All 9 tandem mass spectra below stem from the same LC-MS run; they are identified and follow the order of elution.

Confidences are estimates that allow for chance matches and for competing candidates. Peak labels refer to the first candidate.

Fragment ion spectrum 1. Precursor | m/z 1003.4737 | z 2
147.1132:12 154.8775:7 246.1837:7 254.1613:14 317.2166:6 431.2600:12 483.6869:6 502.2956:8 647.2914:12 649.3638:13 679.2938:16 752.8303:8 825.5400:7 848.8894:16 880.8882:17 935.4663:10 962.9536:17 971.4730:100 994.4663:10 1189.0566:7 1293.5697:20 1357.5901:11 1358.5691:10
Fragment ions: {"147.1132": "y1", "246.1837": "y2", "317.2166": "y3", "431.2600": "y4", "502.2956": "y5", "649.3638": "y6", "254.1613": "b2", "1357.5901": "b12", "679.2938": "b12²⁺", "752.8303": "b13²⁺", "880.8882": "b16²⁺", "935.4663": "b9-CH4SO", "971.4730": "p-CH4SO²⁺", "994.4663": "p-H2O²⁺"}
Proposed sequence: RPGQINAM(ox)DNEDFANAVK
How sure: good, 90%
Modified residues: oxidation on M8
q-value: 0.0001
Order not shown by the fragments: R1-P2, G3-D12

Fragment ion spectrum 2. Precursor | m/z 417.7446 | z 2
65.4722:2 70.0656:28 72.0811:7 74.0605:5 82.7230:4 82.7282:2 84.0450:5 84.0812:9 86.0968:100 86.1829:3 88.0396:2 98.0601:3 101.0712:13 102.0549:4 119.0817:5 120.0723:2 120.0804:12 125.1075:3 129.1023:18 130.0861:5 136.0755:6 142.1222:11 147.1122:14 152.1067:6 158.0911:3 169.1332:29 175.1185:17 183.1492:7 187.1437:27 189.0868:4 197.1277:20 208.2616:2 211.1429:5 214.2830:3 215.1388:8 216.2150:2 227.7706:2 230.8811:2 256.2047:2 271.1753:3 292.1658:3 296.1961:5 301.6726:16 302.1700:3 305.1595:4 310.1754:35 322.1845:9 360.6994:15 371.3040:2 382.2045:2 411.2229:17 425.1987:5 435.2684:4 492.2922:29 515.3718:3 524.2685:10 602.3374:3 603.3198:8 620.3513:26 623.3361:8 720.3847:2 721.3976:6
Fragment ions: {"175.1185": "y1", "322.1845": "y2", "435.2684": "y3", "492.2922": "y4", "620.3513": "y5", "721.3976": "y6", "215.1388": "b2", "158.0911": "y1-NH3", "305.1595": "y2-NH3", "603.3198": "y5-NH3", "197.1277": "b2-H2O", "382.2045": "b4-H2O", "187.1437": "a2", "74.0605": "immonium T", "84.0450": "immonium Q-NH3", "86.0968": "immonium L/I", "101.0712": "immonium Q", "120.0804": "immonium F"}
Proposed sequence: LTQGLFR
How sure: firm, 99%
Modified residues: none
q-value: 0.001
Order not shown by the fragments: none

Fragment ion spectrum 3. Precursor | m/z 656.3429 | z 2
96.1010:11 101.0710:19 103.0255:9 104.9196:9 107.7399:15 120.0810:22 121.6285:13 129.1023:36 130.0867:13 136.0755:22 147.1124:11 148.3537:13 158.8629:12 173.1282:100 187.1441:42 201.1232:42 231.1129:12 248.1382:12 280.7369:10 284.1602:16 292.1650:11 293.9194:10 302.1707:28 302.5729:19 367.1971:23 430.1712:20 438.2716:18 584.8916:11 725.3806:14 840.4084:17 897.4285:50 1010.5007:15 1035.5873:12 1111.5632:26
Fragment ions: {"147.1124": "y1", "367.1971": "y3", "725.3806": "y7", "840.4084": "y8", "897.4285": "y9", "1111.5632": "y11", "201.1232": "b2", "302.1707": "b3", "129.1023": "y1-H2O", "130.0867": "y1-NH3", "292.1650": "y2-H2O", "284.1602": "b3-H2O", "173.1282": "a2", "136.0755": "immonium Y"}
Proposed sequence: TVTLGDGTTVGYK
How sure: firm, 99%
Modified residues: none
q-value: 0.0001
Order not shown by the fragments: T1-V2, G7-V10, G11-Y12

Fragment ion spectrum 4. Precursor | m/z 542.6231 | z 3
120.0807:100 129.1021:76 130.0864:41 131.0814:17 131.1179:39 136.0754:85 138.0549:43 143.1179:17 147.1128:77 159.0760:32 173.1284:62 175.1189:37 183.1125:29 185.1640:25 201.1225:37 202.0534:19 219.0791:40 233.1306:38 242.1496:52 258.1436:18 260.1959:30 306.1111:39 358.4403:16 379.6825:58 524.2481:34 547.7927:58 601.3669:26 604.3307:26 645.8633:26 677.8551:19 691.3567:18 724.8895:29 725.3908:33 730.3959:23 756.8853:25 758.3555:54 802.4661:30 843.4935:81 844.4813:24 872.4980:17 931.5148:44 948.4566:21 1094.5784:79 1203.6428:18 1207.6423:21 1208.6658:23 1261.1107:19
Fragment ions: {"147.1128": "y1", "260.1959": "y2", "802.4661": "y7", "931.5148": "y8", "1094.5784": "y9", "547.7927": "y9²⁺", "604.3307": "y10²⁺", "677.8551": "y11²⁺", "756.8853": "y13²⁺", "201.1225": "b2", "129.1021": "y1-H2O", "130.0864": "y1-NH3", "724.8895": "y13-CH4SO²⁺", "183.1125": "b2-H2O", "173.1284": "a2", "306.1111": "SAM(ox) internal", "136.0754": "immonium Y", "725.3908": "y13-CH4SO²⁺ iso1"}
Proposed sequence: ISAM(ox)IYEETRGVLK
How sure: firm, 99%
Modified residues: oxidation on M4
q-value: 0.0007
Order not shown by the fragments: E8-V12

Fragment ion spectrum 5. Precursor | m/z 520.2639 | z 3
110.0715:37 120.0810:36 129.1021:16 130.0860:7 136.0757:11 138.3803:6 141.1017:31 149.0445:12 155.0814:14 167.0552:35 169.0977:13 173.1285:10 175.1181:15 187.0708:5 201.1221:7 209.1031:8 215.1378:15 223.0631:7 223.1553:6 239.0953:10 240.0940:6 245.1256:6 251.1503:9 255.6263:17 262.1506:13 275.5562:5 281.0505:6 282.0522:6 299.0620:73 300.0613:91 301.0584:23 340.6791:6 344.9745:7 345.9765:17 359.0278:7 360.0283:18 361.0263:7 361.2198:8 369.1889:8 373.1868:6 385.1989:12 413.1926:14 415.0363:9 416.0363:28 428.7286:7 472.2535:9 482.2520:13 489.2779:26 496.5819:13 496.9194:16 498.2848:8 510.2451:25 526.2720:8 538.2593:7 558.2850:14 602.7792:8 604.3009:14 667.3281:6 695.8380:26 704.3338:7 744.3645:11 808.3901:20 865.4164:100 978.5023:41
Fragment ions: {"175.1181": "y1", "262.1506": "y2", "361.2198": "y3", "489.2779": "y4", "604.3009": "y5", "808.3901": "y7", "865.4164": "y8", "978.5023": "y9", "558.2850": "y10²⁺", "667.3281": "y12²⁺", "695.8380": "y13²⁺", "744.3645": "y14²⁺", "496.5819": "y14³⁺", "169.0977": "b2", "373.1868": "b4", "245.1256": "y2-NH3", "472.2535": "y4-NH3", "141.1017": "a2", "413.1926": "GFAH internal", "510.2451": "PGFAH internal", "110.0715": "immonium H", "120.0810": "immonium F", "496.9194": "y14³⁺ iso1"}
Proposed sequence: APGFAHLGGFDQVSR
How sure: firm, 99%
Modified residues: none
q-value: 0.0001
Order not shown by the fragments: G9-F10

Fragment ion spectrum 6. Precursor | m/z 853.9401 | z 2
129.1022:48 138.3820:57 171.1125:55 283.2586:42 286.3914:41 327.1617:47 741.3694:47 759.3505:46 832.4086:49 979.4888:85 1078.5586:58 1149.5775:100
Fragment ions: {"832.4086": "y8", "979.4888": "y9", "1078.5586": "y10", "1149.5775": "y11", "171.1125": "b2", "129.1022": "y1-H2O"}
Proposed sequence: GINSSVAVFQDVTGNAK
How sure: good, 90%
Modified residues: none
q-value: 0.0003
Order not shown by the fragments: G1-I2, N3-V6, Q10-K17

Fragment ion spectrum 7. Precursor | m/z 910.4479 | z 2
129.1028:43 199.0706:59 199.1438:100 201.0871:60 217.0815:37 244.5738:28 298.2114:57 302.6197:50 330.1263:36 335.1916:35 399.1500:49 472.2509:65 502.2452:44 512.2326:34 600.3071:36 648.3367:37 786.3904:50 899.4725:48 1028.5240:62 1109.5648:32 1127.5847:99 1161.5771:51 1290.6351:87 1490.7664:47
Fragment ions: {"335.1916": "y3", "472.2509": "y4", "600.3071": "y5", "786.3904": "y6", "899.4725": "y7", "1028.5240": "y8", "1127.5847": "y9", "1290.6351": "y10", "1490.7664": "y12", "201.0871": "b2", "330.1263": "b3", "129.1028": "y1-H2O", "1109.5648": "y9-H2O", "399.1500": "b4-H2O", "512.2326": "b5-H2O", "199.0706": "ES-H2O internal", "217.0815": "ES internal"}
Proposed sequence: EAESLYVELWQHTSK
How sure: firm, 99%
Modified residues: none
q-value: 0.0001
Order not shown by the fragments: E1-A2, S4-L5, T13-K15

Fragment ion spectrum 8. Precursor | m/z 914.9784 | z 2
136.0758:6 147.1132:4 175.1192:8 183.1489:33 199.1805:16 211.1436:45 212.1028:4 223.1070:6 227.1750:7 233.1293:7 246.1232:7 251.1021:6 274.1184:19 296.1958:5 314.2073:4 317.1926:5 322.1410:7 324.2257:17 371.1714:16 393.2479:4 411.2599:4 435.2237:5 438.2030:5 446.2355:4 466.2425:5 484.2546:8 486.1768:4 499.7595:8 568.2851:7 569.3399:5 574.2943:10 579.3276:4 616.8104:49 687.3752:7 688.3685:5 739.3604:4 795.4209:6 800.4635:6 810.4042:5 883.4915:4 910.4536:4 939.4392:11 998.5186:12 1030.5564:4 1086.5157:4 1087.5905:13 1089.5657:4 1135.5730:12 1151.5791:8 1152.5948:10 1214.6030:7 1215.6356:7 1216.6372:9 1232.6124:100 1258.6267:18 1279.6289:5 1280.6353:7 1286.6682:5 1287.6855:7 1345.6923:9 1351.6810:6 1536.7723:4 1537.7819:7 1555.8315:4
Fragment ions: {"147.1132": "y1", "795.4209": "y7", "910.4536": "y8", "568.2851": "y10²⁺", "1232.6124": "y11", "616.8104": "y11²⁺", "1345.6923": "y12", "1555.8315": "y14", "274.1184": "b2", "371.1714": "b3", "484.2546": "b4", "1135.5730": "b10", "1214.6030": "y11-H2O", "466.2425": "b4-H2O", "579.3276": "b5-H2O", "246.1232": "a2", "324.2257": "PIL internal"}
Proposed sequence: SWPILPPQDTSLAEFK
How sure: firm, 99%
Modified residues: none
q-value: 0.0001
Order not shown by the fragments: S1-W2, P7-Q8, S11-F15

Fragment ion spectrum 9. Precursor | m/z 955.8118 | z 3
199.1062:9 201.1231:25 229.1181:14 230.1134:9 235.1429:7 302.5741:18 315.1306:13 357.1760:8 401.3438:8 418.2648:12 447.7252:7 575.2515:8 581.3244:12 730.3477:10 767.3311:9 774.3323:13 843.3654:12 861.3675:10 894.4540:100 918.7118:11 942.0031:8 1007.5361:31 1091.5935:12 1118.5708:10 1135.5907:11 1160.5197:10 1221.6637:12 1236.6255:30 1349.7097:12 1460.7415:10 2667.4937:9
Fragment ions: {"418.2648": "y4", "581.3244": "y5", "894.4540": "y8", "447.7252": "y8²⁺", "1007.5361": "y9", "1135.5907": "y10", "1236.6255": "y11", "1349.7097": "y12", "229.1181": "b2", "1118.5708": "y10-NH3", "1460.7415": "y13-NH3", "201.1231": "a2", "199.1062": "PT internal", "230.1134": "TQ internal", "357.1760": "DQI internal"}
Proposed sequence: DIPTFNDAQSIADQITQLPTDYASIK
How sure: good, 90%
Modified residues: none
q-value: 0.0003
Order not shown by the fragments: D1-I2, P3-Q14, P19-D21, A23-K26

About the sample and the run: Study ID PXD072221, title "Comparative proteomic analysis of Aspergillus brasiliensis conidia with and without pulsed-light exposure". Organism(s): Aspergillus brasiliensis CBS 101740. Conditions of this sample: strain: CBS 101740; material: conidia; treatment: pulsed light; dose: 1.24 J/cm2. The peptides result from digestion with trypsin. Tandem mass spectra were obtained on Q Exactive HF.